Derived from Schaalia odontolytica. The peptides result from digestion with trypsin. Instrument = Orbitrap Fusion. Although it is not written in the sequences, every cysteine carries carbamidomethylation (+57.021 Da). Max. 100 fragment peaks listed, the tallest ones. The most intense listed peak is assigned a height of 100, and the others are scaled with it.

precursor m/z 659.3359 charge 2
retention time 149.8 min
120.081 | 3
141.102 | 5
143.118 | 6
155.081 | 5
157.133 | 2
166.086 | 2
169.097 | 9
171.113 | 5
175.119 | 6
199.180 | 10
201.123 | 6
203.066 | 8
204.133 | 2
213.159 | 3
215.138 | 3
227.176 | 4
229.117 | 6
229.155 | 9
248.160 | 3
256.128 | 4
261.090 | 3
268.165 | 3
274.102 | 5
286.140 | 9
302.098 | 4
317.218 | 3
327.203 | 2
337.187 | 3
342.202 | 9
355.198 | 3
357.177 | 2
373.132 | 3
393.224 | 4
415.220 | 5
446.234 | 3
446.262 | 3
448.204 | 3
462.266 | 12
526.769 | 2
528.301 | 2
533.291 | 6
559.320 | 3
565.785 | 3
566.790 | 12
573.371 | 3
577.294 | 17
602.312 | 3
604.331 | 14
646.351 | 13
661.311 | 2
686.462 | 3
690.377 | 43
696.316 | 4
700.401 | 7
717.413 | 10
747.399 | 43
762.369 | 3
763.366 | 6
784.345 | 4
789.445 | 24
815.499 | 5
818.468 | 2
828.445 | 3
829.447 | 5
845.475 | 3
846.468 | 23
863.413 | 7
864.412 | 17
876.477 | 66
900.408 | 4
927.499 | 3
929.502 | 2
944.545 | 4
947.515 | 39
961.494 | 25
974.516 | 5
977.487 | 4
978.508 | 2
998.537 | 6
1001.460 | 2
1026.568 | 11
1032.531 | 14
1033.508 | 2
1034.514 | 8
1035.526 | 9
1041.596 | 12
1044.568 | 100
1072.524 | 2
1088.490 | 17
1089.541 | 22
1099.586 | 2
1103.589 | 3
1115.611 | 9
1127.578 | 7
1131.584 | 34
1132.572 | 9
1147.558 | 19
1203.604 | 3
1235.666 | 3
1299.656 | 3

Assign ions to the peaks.
y7 at 747.399, y9 at 961.494, y8 at 846.468, y11 at 1147.558, y10 at 1032.531, y6 at 646.351, b3 at 286.140, a2 at 143.118, y1 at 175.119, y8-NH3 at 829.447, b2 at 171.113, y8-NH3 2+ at 415.220, int. DAD at 302.098, y5 at 559.320, y4 at 446.234, b11 at 1072.524, b4 at 357.177

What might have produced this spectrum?
GLDADVTSIEAAR
Confidence: almost certain, 99%